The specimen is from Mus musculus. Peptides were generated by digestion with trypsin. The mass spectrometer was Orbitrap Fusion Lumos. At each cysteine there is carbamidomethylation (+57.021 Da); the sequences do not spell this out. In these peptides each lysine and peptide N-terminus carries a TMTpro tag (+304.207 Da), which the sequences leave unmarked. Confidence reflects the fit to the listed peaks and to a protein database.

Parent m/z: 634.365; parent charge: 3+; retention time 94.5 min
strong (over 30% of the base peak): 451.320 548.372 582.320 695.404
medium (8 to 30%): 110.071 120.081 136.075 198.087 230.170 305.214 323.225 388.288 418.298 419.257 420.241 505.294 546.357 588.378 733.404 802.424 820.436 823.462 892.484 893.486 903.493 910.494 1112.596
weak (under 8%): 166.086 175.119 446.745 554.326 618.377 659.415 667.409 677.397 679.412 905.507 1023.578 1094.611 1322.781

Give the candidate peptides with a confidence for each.
#1 NYIQSLAQMPK [secure, 99%]

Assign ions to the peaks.
imm(Y) (136.075), tag ion (305.214), b1+ (419.257), y1+ (451.320), y2+ (548.372), a2+ (554.326), b2+ (582.320), a3+ (667.409), b3-H2O+ (677.397), y3+ (679.412), b3+ (695.404), y10-NH3++ (733.404), b4+ (823.462), b5-H2O+ (892.484), b5+ (910.494), b6+ (1023.578), b7+ (1094.611)

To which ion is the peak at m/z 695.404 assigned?
Ion b3+ is the peak at m/z 695.404: the first 3 residues (NYI), charge 1+.